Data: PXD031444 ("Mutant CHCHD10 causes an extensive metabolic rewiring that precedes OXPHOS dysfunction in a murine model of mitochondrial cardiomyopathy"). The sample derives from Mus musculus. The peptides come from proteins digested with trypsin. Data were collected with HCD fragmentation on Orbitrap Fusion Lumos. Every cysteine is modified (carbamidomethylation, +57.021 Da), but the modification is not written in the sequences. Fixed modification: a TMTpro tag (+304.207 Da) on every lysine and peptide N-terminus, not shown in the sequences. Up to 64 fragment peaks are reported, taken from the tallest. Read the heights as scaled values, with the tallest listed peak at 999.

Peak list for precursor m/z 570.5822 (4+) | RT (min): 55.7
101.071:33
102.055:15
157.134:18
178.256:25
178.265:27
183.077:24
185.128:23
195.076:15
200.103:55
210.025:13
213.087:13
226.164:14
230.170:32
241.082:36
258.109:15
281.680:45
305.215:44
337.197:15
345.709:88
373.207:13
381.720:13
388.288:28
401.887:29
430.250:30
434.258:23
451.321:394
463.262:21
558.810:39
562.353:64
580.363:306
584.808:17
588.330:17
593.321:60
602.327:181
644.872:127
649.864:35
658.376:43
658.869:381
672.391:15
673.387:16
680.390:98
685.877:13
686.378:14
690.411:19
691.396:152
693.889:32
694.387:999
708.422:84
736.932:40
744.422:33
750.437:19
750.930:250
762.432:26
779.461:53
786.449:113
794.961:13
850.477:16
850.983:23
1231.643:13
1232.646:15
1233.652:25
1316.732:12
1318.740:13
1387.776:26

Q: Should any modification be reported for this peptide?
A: No, nothing to report.

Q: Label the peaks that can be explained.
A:
694.387 → b9++
451.321 → y1
658.869 → b8++
580.363 → y2
750.930 → b10++
602.327 → b7++
691.396 → y3-NH3
786.449 → b11++
345.709 → y3-H2O++
708.422 → y3
562.353 → y2-H2O
593.321 → b7-H2O++
200.103 → AQ internal
779.461 → y4
281.680 → y2-H2O++
305.215 → whole tag
558.810 → b6++
649.864 → b8-H2O++
101.071 → immonium Q
401.887 → b7+++
1387.776 → b9
762.432 → y4-NH3
434.258 → b1
185.128 → IA internal
850.983 → b12++ iso1
463.262 → b9+++
690.411 → y3-H2O
157.134 → IA-CO internal
850.477 → b12++
258.109 → QE internal
102.055 → immonium E
226.164 → y1++
686.378 → b9-NH3++ iso1
685.877 → b9-NH3++
381.720 → y4-NH3++
1316.732 → b8

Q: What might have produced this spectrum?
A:
1. ELHRFESIAIAQEK 0.99

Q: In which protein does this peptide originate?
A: Transmembrane protein 65 (Tmem65, Q4VAE3), residues 84 to 97.